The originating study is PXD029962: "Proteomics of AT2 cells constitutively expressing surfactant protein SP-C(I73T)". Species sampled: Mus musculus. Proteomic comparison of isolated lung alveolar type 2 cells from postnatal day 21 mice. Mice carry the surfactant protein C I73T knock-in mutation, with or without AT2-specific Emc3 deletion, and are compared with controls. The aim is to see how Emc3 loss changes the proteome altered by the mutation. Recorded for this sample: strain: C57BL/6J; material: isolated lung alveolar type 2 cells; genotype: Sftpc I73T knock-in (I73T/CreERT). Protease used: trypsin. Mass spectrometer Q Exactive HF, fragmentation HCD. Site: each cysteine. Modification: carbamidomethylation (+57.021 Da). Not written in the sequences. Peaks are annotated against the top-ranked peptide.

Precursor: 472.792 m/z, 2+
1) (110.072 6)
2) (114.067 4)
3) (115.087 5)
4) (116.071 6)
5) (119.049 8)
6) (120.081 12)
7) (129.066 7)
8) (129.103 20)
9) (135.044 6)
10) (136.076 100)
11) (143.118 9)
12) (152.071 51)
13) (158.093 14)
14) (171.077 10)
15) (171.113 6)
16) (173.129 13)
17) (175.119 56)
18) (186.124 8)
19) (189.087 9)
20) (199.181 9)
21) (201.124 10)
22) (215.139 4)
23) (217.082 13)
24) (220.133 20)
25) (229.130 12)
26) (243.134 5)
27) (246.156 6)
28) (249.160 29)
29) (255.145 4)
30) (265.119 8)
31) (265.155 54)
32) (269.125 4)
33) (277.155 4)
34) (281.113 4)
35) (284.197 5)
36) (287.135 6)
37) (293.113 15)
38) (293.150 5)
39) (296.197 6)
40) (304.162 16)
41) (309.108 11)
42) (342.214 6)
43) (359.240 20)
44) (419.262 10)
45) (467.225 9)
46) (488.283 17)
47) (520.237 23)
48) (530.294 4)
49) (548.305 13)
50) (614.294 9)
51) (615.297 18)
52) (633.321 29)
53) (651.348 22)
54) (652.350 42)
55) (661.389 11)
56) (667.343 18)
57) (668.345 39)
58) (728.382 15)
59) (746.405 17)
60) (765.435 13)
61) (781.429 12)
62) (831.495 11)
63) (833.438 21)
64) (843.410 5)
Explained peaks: 419.262 y4+, 548.305 y5+ +E, 661.389 y6+ +I, 831.495 y8+ +GL, 171.113 b2+ +LG, 284.197 b3+ +L, 129.103 y1-H2O+, 530.294 y5-H2O+, 143.118 a2+
Possible peptides:
1. LGLIESGKK, probability 0.80
Observed mass: 943.569 Da